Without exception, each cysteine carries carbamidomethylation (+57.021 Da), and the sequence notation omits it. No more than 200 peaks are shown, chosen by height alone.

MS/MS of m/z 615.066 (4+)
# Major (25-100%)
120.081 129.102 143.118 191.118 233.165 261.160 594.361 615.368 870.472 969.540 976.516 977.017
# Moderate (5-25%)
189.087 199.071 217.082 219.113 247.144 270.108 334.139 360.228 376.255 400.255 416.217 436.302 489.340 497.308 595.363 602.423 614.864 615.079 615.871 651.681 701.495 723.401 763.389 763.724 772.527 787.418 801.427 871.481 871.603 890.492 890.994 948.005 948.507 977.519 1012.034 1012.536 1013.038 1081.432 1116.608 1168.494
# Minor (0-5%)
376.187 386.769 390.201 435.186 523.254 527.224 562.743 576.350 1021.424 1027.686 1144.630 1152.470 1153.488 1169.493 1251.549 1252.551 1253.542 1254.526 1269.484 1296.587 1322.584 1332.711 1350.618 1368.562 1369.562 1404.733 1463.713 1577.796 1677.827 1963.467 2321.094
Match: AFDTAGN[Deamidated]GYCRSEGVVAVLLTKK [confident]
Calculated monoisotopic mass: 2456.2370 Da
Cleavages seen: 13 of 22
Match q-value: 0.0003
Source protein: Fatty acid synthase (FASN, P49327)
Residues the ladder does not order: A1-F2, G8-E13, G14-V15, T21-K23
Ions assigned: 376.26 = y3, 489.34 = y4, 602.42 = y5, 701.50 = y6, 772.53 = y7, 386.77 = y7²⁺, 871.60 = y8, 436.30 = y8²⁺, 1027.69 = y10, 890.49 = y16²⁺, 948.01 = y17²⁺, 976.52 = y18²⁺, 1012.03 = y19²⁺, 219.11 = b2, 334.14 = b3, 435.19 = b4, 129.10 = y1-H2O, 191.12 = a2, 120.08 = imm. F, 890.99 = y16²⁺ isotope, 948.51 = y17²⁺ isotope, 977.02 = y18²⁺ isotope, 977.52 = y18²⁺ 2nd isotope, 1012.54 = y19²⁺ isotope, 1013.04 = y19²⁺ 2nd isotope

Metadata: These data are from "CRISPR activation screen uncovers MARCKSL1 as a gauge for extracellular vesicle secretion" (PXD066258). The sample comes from Homo sapiens. The study asks how cells balance plasma membrane budding and late endosome fusion in extracellular vesicle release, following up a CRISPRa screen that identified MARCKSL1 as a regulator of CD63 surface display. These runs are gel bands from TurboID proximity biotinylation pull-downs used to find MARCKSL1 interaction partners in human cells. The protein sample was treated with trypsin for digestion. Dissociation method: HCD.